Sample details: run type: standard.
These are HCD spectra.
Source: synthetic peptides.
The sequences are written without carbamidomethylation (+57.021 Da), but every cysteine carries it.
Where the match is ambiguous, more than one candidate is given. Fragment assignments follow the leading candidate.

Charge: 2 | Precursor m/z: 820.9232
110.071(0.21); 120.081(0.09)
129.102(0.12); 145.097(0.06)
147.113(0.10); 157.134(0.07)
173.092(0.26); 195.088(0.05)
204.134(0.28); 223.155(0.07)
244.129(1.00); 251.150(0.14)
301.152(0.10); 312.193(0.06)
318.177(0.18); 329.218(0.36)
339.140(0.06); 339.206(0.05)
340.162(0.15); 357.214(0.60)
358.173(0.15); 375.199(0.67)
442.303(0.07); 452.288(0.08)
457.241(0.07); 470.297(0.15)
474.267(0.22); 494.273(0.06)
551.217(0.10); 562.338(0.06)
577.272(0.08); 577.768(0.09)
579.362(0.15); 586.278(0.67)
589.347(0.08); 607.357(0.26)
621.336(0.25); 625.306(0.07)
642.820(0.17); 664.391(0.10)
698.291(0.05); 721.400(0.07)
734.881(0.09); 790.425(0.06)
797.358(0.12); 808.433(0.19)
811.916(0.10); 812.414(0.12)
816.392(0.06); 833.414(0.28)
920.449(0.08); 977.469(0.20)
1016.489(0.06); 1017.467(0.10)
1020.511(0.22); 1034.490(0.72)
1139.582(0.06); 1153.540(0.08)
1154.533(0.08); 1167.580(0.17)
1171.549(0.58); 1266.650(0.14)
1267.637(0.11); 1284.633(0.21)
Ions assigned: 147.113 (y1+) | 204.134 (y2+) | 318.177 (y3+) | 375.199 (y4+) | 474.267 (y5+) | 621.336 (y6+) | 833.414 (y8+) | 920.449 (y9+) | 977.469 (y10+) | 1034.490 (y11+) | 1171.549 (y12+) | 586.278 (y12++) | 1284.633 (y13+) | 642.820 (y13++) | 734.881 (y15++) | 173.092 (b2+) | 244.129 (b3+) | 357.214 (b4+) | 470.297 (b5+) | 607.357 (b6+) | 721.400 (b8+) | 808.433 (b9+) | 1020.511 (b11+) | 1167.580 (b12+) | 1266.650 (b13+) | 129.102 (y1-H2O+) | 301.152 (y3-NH3+) | 358.173 (y4-NH3+) | 457.241 (y5-NH3+) | 816.392 (y8-NH3+) | 1016.489 (y11-H2O+) | 1017.467 (y11-NH3+) | 1153.540 (y12-H2O+) | 1154.533 (y12-NH3+) | 577.272 (y12-H2O++) | 577.768 (y12-NH3++) | 339.206 (b4-H2O+) | 452.288 (b5-H2O+) | 589.347 (b6-H2O+) | 790.425 (b9-H2O+) | 145.097 (a2+) | 329.218 (a4+) | 442.303 (a5+) | 579.362 (a6+) | 1139.582 (a12+) | 811.916 (precursor-H2O++) | 812.414 (precursor-NH3++) | 195.088 (int. HG) | 223.155 (int. LH-CO) | 251.150 (int. LH) | 339.140 (int. HGGS) | 110.071 (imm H) | 120.081 (imm F)
Peptide: TAAILHGGSPDFVGNGK
Assignment confidence: 0.99
Chemical formula: C72H113N21O23
Precursor error: +0.0 ppm
Explained intensity: 92%
Cleavages seen: 14 of 16
Order taken from the database: T1-A2, P10-D11